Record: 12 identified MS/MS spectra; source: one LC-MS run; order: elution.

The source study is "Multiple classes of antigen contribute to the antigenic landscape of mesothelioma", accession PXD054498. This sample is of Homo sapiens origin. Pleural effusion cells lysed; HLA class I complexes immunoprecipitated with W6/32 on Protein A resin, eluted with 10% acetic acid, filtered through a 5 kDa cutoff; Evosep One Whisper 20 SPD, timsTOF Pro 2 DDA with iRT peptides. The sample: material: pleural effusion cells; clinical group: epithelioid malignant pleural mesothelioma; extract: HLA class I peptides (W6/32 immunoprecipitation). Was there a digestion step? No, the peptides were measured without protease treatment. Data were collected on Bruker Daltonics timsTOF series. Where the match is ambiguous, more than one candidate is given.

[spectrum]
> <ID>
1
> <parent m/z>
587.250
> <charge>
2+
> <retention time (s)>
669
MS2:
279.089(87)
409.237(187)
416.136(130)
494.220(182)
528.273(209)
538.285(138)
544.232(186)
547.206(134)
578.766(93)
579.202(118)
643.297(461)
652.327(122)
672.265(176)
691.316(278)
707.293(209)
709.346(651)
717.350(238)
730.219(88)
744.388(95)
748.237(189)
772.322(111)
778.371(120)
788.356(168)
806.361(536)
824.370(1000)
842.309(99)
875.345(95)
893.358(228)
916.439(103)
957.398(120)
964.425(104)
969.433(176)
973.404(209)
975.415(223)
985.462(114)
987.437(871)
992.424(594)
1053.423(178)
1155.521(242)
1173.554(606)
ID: GEYDGNEKVY
Confidence in the match: high
Mods: none | Elemental formula: C51H72N12O20 | Cleavages seen: 8 of 9 | From protein: Mesoderm induction early response protein 3 (MIER3, Q7Z3K6) | Taxon: Homo sapiens | Order not shown by the fragments: G1-E2
Annotation:
| m/z | ion |
|---|---|
| 409.237 | y(3) |
| 416.136 | int DGNE |
| 494.220 | y(8)++ |
| 538.285 | y(4) |
| 652.327 | y(5) |
| 709.346 | y(6) |
| 748.237 | b(7)-NH3 |
| 806.361 | y(7)-H2O |
| 824.370 | y(7) |
| 875.345 | b(8)-H2O |
| 893.358 | b(8) |
| 964.425 | a(9) |
| 969.433 | y(8)-H2O |
| 987.437 | y(8) |
| 992.424 | b(9) |

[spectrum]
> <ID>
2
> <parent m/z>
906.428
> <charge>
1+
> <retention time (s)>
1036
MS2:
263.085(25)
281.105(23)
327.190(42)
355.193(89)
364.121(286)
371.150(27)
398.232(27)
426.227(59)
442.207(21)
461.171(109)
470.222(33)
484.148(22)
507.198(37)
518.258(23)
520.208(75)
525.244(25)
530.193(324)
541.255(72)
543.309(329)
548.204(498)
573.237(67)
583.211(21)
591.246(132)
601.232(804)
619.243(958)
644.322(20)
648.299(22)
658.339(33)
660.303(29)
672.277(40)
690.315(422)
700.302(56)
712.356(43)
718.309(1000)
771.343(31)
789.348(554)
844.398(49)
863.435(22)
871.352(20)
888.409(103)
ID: [Gln->pyro-Glu]-QHDPSAVAV
Confidence in the match: high
Mods: cyclisation to pyroglutamate on the N-terminus | Elemental formula: C39H59N11O14 | Cleavages seen: 7 of 8 | From protein: Nuclear pore complex protein Nup160 (NUP160, Q12769) | Taxon: Homo sapiens | Order not shown by the fragments: Q1-H2
Annotation:
| m/z | ion |
|---|---|
| 355.193 | int PSAV |
| 364.121 | b(3) |
| 371.150 | int DPSA |
| 426.227 | int PSAVA |
| 461.171 | b(4) |
| 520.208 | a(5) |
| 530.193 | b(5)-H2O |
| 543.309 | y(6) |
| 548.204 | b(5) |
| 591.246 | a(6) |
| 601.232 | b(6)-H2O |
| 619.243 | b(6) |
| 658.339 | y(7) |
| 690.315 | a(7) |
| 700.302 | b(7)-H2O |
| 718.309 | b(7) |
| 771.343 | b(8)-H2O |
| 789.348 | b(8) |
| 888.409 | prec-H2O |

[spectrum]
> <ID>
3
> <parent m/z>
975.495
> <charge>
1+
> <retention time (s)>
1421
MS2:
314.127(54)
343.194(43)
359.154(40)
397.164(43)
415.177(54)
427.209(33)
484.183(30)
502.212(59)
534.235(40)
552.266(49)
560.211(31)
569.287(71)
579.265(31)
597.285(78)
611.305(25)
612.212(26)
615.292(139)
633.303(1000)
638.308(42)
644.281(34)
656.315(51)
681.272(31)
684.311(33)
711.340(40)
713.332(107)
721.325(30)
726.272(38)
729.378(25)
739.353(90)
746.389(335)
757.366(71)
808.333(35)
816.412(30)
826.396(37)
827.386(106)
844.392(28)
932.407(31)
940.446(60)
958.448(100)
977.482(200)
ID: TQLPESTSL
Confidence in the match: high
Mods: none | Elemental formula: C41H70N10O17 | Cleavages seen: 6 of 8 | From protein: NEDD8-activating enzyme E1 regulatory subunit (NAE1, Q13564) | Taxon: Homo sapiens | Order not shown by the fragments: T1-Q2, P4-E5
Annotation:
| m/z | ion |
|---|---|
| 314.127 | int PES |
| 343.194 | b(3) |
| 415.177 | int PEST |
| 427.209 | int LPES |
| 502.212 | int PESTS |
| 552.266 | b(5)-NH3 |
| 569.287 | b(5) |
| 615.292 | y(6)-H2O |
| 633.303 | y(6) |
| 638.308 | b(6)-H2O |
| 656.315 | b(6) |
| 729.378 | a(7) |
| 739.353 | b(7)-H2O |
| 746.389 | y(7) |
| 757.366 | b(7) |
| 816.412 | a(8) |
| 844.392 | b(8) |

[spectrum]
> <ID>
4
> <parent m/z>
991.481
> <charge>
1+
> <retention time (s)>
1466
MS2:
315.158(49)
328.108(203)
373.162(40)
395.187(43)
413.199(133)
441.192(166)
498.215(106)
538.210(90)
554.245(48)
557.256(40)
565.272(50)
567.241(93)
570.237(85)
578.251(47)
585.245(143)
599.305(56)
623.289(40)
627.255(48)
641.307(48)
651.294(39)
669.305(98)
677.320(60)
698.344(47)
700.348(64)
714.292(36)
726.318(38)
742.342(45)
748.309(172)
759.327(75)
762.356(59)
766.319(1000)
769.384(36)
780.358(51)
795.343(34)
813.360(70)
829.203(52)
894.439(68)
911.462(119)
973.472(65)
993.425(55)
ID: NTVVGQTSW
Confidence in the match: fairly high
Mods: none | Elemental formula: C43H66N12O15 | Cleavages seen: 4 of 8 | Order not shown by the fragments: N1-V3, G5-Q6, S8-W9
Annotation:
| m/z | ion |
|---|---|
| 315.158 | b(3) |
| 578.251 | y(5) |
| 599.305 | b(6) |
| 677.320 | y(6) |
| 700.348 | b(7) |
| 759.327 | y(7)-NH3 |
| 769.384 | b(8)-H2O |
| 973.472 | prec-H2O |

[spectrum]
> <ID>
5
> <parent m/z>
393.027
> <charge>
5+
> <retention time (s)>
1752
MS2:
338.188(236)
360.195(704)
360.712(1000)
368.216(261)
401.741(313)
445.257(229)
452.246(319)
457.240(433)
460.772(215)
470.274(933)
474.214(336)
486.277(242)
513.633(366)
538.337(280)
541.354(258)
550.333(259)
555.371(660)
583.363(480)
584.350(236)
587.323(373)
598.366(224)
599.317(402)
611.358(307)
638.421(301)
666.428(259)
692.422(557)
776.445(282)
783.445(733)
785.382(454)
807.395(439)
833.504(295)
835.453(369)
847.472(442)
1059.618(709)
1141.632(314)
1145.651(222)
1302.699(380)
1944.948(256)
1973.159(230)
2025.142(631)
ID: GRQKIHISKKWGFTKF
Confidence in the match: high
Mods: none | Elemental formula: C93H145N27O20 | Cleavages seen: 8 of 15 | Order not shown by the fragments: G1-K4, G12-F16
Annotation:
| m/z | ion |
|---|---|
| 360.712 | b(6)++ |
| 452.246 | b(8)-NH3++ |
| 457.240 | y(7)++ |
| 460.772 | b(8)++ |
| 470.274 | b(4) |
| 555.371 | a(5) |
| 583.363 | b(5) |
| 599.317 | y(5) |
| 785.382 | y(6) |
| 833.504 | b(7) |

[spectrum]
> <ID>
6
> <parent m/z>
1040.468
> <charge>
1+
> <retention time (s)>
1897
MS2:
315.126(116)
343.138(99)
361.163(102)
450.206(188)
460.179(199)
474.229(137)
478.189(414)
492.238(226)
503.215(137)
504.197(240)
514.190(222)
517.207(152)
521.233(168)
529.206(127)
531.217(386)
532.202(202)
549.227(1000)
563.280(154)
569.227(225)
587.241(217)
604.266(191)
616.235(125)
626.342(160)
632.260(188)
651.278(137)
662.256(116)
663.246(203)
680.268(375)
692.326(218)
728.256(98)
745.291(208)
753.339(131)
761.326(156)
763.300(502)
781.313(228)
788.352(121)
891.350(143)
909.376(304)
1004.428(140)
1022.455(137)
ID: SFNEAMTQI
Confidence in the match: high
Mods: none | Elemental formula: C44H69N11O16S | Cleavages seen: 6 of 8 | From protein: Kinesin-like protein KIF2C (KIF2C, Q99661) | Taxon: Homo sapiens | Order not shown by the fragments: S1-N3
Annotation:
| m/z | ion |
|---|---|
| 315.126 | int NEA |
| 460.179 | b(4)-H2O |
| 474.229 | y(4)-H2O |
| 478.189 | b(4) |
| 492.238 | y(4) |
| 521.233 | a(5) |
| 531.217 | b(5)-H2O |
| 532.202 | b(5)-NH3 |
| 549.227 | b(5) |
| 563.280 | y(5) |
| 662.256 | b(6)-H2O |
| 663.246 | b(6)-NH3 |
| 680.268 | b(6) |
| 692.326 | y(6) |
| 763.300 | b(7)-H2O |
| 781.313 | b(7) |
| 788.352 | y(7)-H2O |
| 891.350 | b(8)-H2O |
| 909.376 | b(8) |
| 1022.455 | prec-H2O |

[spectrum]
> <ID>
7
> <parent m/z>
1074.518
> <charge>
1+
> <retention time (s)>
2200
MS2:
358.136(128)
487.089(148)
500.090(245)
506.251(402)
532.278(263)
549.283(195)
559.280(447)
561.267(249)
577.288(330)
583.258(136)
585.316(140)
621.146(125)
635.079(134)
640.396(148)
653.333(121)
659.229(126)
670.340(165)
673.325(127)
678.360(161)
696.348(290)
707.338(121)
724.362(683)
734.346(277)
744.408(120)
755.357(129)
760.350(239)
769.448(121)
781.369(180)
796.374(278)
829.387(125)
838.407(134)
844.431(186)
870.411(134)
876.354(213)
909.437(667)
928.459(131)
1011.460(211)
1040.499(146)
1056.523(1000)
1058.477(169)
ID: ETFKAFGGAF
Confidence in the match: high
Mods: none | Elemental formula: C52H71N11O14 | Cleavages seen: 7 of 9 | From protein: FYVE, RhoGEF and PH domain-containing protein 3 (FGD3, Q5JSP0) | Taxon: Homo sapiens | Order not shown by the fragments: E1-T2, F3-K4
Annotation:
| m/z | ion |
|---|---|
| 506.251 | b(4) |
| 559.280 | b(5)-H2O |
| 577.288 | b(5) |
| 707.338 | b(6)-NH3 |
| 724.362 | b(6) |
| 781.369 | b(7) |
| 838.407 | b(8) |
| 844.431 | y(8) |
| 909.437 | b(9) |
| 928.459 | y(9)-NH3 |
| 1056.523 | prec-H2O |

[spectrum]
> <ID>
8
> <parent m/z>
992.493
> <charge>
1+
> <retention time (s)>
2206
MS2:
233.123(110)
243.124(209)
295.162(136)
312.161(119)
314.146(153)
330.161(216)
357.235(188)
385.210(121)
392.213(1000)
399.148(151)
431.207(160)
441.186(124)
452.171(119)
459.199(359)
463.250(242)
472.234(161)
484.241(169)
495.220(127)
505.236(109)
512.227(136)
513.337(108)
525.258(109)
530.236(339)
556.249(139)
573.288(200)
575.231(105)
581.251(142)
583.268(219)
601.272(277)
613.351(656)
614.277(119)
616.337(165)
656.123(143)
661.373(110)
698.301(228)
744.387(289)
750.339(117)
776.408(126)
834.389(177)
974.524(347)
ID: SELEAAPYL
Confidence in the match: high
Mods: none | Elemental formula: C45H69N9O16 | Cleavages seen: 6 of 8 | From protein: General transcription factor 3C polypeptide 2 (GTF3C2, Q8WUA4) | Taxon: Homo sapiens | Order not shown by the fragments: S1-E2, Y8-L9
Annotation:
| m/z | ion |
|---|---|
| 295.162 | y(2) |
| 330.161 | b(3) |
| 392.213 | y(3) |
| 431.207 | a(4) |
| 441.186 | b(4)-H2O |
| 459.199 | b(4) |
| 463.250 | y(4) |
| 512.227 | b(5)-H2O |
| 530.236 | b(5) |
| 573.288 | a(6) |
| 583.268 | b(6)-H2O |
| 601.272 | b(6) |
| 776.408 | y(7) |

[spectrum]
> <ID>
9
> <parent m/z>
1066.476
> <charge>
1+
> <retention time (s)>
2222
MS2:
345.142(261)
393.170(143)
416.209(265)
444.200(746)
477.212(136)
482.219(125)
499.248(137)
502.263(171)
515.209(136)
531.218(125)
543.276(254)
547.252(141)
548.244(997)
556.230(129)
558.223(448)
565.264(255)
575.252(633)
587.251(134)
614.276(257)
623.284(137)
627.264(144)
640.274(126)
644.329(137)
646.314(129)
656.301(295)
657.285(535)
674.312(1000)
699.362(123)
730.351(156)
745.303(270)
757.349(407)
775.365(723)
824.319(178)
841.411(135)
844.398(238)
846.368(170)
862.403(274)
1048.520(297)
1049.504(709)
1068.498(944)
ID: TENVMVTSW
Confidence in the match: high
Mods: none | Elemental formula: C46H71N11O16S | Cleavages seen: 6 of 8 | From protein: Phosphoinositide 3-kinase regulatory subunit 4 (PIK3R4, Q99570) | Taxon: Homo sapiens | Order not shown by the fragments: T1-N3
Annotation:
| m/z | ion |
|---|---|
| 345.142 | b(3) |
| 393.170 | y(3) |
| 416.209 | a(4) |
| 444.200 | b(4) |
| 547.252 | a(5) |
| 558.223 | b(5)-NH3 |
| 575.252 | b(5) |
| 623.284 | y(5) |
| 646.314 | a(6) |
| 656.301 | b(6)-H2O |
| 657.285 | b(6)-NH3 |
| 674.312 | b(6) |
| 757.349 | b(7)-H2O |
| 775.365 | b(7) |
| 844.398 | b(8)-H2O |
| 862.403 | b(8) |

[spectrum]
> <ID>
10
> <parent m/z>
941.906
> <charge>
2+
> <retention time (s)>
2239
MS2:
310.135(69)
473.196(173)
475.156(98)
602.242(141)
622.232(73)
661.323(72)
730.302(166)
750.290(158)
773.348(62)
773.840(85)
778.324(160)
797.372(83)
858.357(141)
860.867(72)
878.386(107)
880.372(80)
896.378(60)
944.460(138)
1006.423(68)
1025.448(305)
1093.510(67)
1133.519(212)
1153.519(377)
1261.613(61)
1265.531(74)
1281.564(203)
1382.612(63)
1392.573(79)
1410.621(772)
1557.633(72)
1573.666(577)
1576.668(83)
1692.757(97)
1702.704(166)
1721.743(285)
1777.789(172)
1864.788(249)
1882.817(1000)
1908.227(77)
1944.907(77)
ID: TEEDFQKFQQEYFGS
Confidence in the match: high
Mods: none | Elemental formula: C85H115N19O30 | Cleavages seen: 11 of 14 | From protein: Active regulator of SIRT1 (RPS19BP1, Q86WX3) | Taxon: Homo sapiens | Order not shown by the fragments: T1-D4
Annotation:
| m/z | ion |
|---|---|
| 310.135 | y(3) |
| 473.196 | y(4) |
| 475.156 | b(4) |
| 602.242 | y(5) |
| 622.232 | b(5) |
| 730.302 | y(6) |
| 750.290 | b(6) |
| 778.324 | b(12)-H2O++ |
| 858.357 | y(7) |
| 860.867 | b(13)++ |
| 878.386 | b(7) |
| 880.372 | b(14)-H2O++ |
| 1025.448 | b(8) |
| 1133.519 | y(9) |
| 1153.519 | b(9) |
| 1281.564 | b(10) |
| 1382.612 | a(11) |
| 1392.573 | b(11)-H2O |
| 1410.621 | b(11) |
| 1573.666 | b(12) |
| 1702.704 | b(13)-H2O |
| 1777.789 | b(14) |
| 1882.817 | prec |

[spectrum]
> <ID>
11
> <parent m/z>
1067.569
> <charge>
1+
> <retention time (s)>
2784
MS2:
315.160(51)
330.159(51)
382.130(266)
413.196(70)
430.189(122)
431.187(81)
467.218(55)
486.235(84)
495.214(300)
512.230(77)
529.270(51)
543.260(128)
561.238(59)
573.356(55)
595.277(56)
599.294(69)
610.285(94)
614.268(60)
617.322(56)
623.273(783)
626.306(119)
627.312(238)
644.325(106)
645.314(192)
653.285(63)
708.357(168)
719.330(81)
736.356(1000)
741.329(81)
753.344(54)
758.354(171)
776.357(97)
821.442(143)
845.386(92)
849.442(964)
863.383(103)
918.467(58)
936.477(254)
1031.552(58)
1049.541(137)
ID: DEHLQLISL
Confidence in the match: high
Mods: none | Elemental formula: C47H78N12O16 | Cleavages seen: 6 of 8 | From protein: Replication factor C subunit 4 (RFC4, P35249) | Taxon: Homo sapiens | Order not shown by the fragments: D1-H3
Annotation:
| m/z | ion |
|---|---|
| 382.130 | b(3) |
| 467.218 | a(4) |
| 495.214 | b(4) |
| 573.356 | y(5) |
| 595.277 | a(5) |
| 623.273 | b(5) |
| 708.357 | a(6) |
| 719.330 | b(6)-NH3 |
| 736.356 | b(6) |
| 821.442 | a(7) |
| 849.442 | b(7) |
| 918.467 | b(8)-H2O |
| 936.477 | b(8) |
| 1049.541 | prec-H2O |

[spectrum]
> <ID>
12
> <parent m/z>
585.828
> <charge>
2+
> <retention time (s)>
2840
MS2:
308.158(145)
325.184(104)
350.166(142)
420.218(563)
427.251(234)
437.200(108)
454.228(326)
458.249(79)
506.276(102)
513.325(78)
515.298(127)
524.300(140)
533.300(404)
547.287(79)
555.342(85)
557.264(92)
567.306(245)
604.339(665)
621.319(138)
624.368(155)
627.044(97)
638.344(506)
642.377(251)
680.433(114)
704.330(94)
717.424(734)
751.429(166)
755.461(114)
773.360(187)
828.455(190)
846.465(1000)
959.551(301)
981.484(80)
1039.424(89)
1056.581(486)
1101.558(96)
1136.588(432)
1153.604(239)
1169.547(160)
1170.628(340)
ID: NPIELAIKSW
Confidence in the match: high
Mods: none | Elemental formula: C55H87N13O15 | Cleavages seen: 7 of 9 | From protein: Transmembrane protein 131 (TMEM131, Q92545) | Taxon: Homo sapiens | Order not shown by the fragments: K8-W10
Annotation:
| m/z | ion |
|---|---|
| 308.158 | b(3)-NH3 |
| 325.184 | b(3) |
| 420.218 | y(3) |
| 427.251 | int IELA |
| 437.200 | b(4)-NH3 |
| 454.228 | b(4) |
| 515.298 | y(4)-H2O |
| 524.300 | int PIELA |
| 533.300 | y(4) |
| 567.306 | b(5) |
| 604.339 | y(5) |
| 621.319 | b(6)-NH3 |
| 638.344 | b(6) |
| 717.424 | y(6) |
| 751.429 | b(7) |
| 828.455 | y(7)-H2O |
| 846.465 | y(7) |
| 959.551 | y(8) |
| 1056.581 | y(9) |
| 1170.628 | prec |